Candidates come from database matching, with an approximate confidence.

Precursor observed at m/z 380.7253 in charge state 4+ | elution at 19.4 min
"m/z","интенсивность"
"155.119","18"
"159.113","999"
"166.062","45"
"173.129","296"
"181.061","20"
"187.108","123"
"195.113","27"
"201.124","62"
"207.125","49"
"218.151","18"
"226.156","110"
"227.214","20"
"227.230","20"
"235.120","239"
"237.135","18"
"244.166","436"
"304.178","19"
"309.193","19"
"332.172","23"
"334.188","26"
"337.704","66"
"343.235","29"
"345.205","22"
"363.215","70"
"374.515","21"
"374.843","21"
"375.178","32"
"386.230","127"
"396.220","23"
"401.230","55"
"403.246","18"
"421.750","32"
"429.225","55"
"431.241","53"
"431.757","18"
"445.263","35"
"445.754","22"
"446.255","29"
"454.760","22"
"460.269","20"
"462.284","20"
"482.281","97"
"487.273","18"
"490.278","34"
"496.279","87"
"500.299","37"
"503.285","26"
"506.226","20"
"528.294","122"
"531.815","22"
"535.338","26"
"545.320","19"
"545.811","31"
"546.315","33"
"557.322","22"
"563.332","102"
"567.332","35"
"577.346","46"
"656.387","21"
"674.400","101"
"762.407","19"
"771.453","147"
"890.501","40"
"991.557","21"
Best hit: SVTVKPHPPPHVPK - 0.99
Calculated mass: 1518.8671 Da
Error: +3.3 ppm
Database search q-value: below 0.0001
Protein: Metadherin a (mtdha, A0A2R8QJH1)
Location: 494-507
Protein's organism: Danio rerio
Observed mass: 1518.872 Da
Residues whose order the peaks leave open: S1-V2, T3-V4, P10-H11, P13-K14
Peak identities: 159.113 = a2, 244.166 = y2, 173.129 = internal-VT-28, 235.120 = internal-PH, 771.453 = y7, 386.230 = y7^2+, 187.108 = b2, 528.294 = internal-PPPHV, 226.156 = y2-18, 674.400 = y6, 363.215 = internal-KPH, 337.704 = y6^2+, 201.124 = internal-VT, 429.225 = internal-PHPP, 431.241 = internal-PPHV, 207.125 = internal-PH-28, 577.346 = y5, 567.332 = y10^2+, 445.263 = y12^3+, 343.235 = y3, 195.113 = internal-PP, 503.285 = y9^2+, 334.188 = internal-PHV, 332.172 = internal-PHP, 454.760 = y8^2+, 460.269 = internal-KPHP, 462.284 = y4-18, 237.135 = internal-HV

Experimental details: Sampled organism(s): Danio rerio. The peptides result from digestion with trypsin. Fragmented using HCD.